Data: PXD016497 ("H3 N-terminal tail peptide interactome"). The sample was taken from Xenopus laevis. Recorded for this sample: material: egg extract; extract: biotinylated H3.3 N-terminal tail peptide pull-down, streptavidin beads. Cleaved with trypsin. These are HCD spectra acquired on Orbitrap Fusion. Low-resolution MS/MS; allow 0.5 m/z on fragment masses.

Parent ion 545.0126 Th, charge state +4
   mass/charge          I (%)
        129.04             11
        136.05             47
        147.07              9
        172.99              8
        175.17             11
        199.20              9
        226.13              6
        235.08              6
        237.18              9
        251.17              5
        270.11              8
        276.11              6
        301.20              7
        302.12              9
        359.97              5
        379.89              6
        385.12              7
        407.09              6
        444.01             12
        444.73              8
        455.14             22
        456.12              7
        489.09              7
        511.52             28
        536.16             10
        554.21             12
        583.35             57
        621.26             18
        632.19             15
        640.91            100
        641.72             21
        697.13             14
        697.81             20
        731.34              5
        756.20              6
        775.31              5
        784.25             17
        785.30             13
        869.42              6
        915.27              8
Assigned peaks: 136.05 [immonium Y]; 175.17 [y1+]; 237.18 [b2+]; 489.09 [y4+]; 583.35 [y9++]; 621.26 [b6+]; 640.91 [y10++]; 697.81 [y11++]; 731.34 [y6+]; 784.25 [b7+]
Proposed peptide: VHPETGYIDYDRLEENAR
Probability correct: 99%
Close rivals: none
Mods: none
Precursor error: +1.3 ppm
Share of listed intensity explained: 50%
Bonds covered: 8 of 17
Taxon: Xenopus laevis
Precursor neutral mass: 2176.021 Da